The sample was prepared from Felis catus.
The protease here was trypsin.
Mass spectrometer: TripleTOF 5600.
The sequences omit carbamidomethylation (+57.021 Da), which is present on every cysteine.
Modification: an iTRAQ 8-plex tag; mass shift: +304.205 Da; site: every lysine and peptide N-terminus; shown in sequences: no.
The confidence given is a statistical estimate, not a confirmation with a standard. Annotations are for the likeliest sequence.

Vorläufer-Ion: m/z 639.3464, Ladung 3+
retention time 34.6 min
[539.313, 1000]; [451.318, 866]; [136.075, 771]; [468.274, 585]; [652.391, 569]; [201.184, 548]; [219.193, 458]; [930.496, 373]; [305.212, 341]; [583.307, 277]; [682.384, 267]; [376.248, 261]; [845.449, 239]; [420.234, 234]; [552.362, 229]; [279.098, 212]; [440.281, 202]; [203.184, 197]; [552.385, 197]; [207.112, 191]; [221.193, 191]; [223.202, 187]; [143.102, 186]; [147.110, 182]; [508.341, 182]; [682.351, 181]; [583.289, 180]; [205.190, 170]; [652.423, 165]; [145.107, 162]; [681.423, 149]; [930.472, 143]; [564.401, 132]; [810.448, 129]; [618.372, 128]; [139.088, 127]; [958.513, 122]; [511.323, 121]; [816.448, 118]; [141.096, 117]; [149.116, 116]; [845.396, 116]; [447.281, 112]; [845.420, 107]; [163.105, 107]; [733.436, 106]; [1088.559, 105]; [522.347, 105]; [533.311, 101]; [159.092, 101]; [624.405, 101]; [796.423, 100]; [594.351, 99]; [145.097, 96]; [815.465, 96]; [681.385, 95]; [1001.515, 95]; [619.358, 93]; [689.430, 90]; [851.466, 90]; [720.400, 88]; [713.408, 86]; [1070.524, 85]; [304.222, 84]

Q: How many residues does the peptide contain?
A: 11 residues long.

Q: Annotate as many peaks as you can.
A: imm. Y 136.075 | cleaved tag 305.212 | a1 440.281 | y1 451.318 | b1 468.274 | a2 511.323 | b2 539.313 | y2 552.362 | a3 624.405 | b3 652.391 | b4 815.465 | b5 930.496 | p++ 958.513 | b6 1001.515 | b7 1088.559

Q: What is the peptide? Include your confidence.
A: YALYDASFETK
Confidence: 0.99